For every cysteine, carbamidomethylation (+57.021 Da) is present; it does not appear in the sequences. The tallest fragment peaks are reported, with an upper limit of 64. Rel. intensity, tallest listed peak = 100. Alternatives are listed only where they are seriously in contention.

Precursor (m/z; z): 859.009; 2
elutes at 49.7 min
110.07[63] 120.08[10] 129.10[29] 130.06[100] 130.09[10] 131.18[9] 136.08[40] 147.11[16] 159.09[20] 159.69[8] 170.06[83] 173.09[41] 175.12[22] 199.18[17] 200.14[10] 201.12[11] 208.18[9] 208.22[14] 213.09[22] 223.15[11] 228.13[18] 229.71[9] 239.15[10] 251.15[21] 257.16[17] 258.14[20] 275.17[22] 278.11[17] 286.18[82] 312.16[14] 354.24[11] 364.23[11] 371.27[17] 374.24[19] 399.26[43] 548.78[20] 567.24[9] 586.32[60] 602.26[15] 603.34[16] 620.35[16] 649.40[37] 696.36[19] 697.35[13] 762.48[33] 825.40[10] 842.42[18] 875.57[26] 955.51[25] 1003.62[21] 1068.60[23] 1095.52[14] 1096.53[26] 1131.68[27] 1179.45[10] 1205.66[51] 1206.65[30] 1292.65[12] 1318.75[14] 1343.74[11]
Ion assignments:
immonium H 110.07
y1-H2O 129.10
y1-NH3 130.09
y1 147.11
b2 173.09
int. VQ-CO 200.14
int. PD 213.09
int. IH-CO 223.15
int. VQ 228.13
int. IH 251.15
y2-H2O 257.16
y2-NH3 258.14
y2 275.17
b3 286.18
int. PDV 312.16
int. LIH 364.23
a4 371.27
y3 374.24
b4 399.26
y5 586.32
y10 2+ 603.34
b6 649.40
y6-H2O 696.36
y6-NH3 697.35
b7 762.48
y7-NH3 825.40
b8 875.57
y8 955.51
b9 1003.62
y9 1068.60
b10 1131.68
y10 1205.66
y11 1318.75
b12 1343.74
Proposed peptide: TALLIHLLQQPDVQK
Conf.: 99%
Close rivals: none
Modified residues: none; Theoretical neutral mass: 1715.9934 Da; Neutral mass: 1716.003 Da

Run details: Digestion protease: trypsin. The instrument in this experiment was Q Exactive; ions were fragmented by HCD.